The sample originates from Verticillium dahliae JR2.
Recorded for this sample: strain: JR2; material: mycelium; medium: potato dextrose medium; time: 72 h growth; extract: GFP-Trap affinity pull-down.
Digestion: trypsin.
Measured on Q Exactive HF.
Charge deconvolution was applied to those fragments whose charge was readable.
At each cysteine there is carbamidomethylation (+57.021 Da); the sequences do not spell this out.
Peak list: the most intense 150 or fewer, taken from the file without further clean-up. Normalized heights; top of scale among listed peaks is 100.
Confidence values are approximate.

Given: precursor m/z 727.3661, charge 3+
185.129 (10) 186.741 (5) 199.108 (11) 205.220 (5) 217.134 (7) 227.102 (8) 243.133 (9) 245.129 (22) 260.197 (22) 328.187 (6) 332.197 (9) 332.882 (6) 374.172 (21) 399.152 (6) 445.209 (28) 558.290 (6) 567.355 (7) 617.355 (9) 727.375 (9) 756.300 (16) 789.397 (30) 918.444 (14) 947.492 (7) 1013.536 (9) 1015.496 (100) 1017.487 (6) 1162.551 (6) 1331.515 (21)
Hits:
  LAFLEPFEAFPEGDLEDLK - 99%
PTMs: none
Theoretical neutral mass: 2179.0725 Da
Error: +1.8 ppm
Matched intensity: 77%
Cleavages seen: 9 of 18
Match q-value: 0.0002
From protein: Aconitate hydratase, mitochondrial (BJF96_g2573, A0A2J8ELW4)
Organism: Verticillium dahliae
Measured neutral mass: 2179.076 Da
Residues whose order the peaks leave open: L1-A2, L4-E8, G13-D14, L15-D17, L18-K19
Peak annotations:
m/z 1015.496: y9
m/z 789.397: y7
m/z 445.209: internal-PFEA
m/z 260.197: y2
m/z 245.129: internal-PF
m/z 374.172: internal-EPF
m/z 918.444: y8
m/z 199.108: internal-EP-CO
m/z 185.129: b2
m/z 332.197: b3
m/z 617.355: y5
m/z 243.133: internal-LE
m/z 227.102: internal-EP
m/z 217.134: internal-PF-CO
m/z 947.492: b8
m/z 399.152: internal-PEGD
m/z 1162.551: y10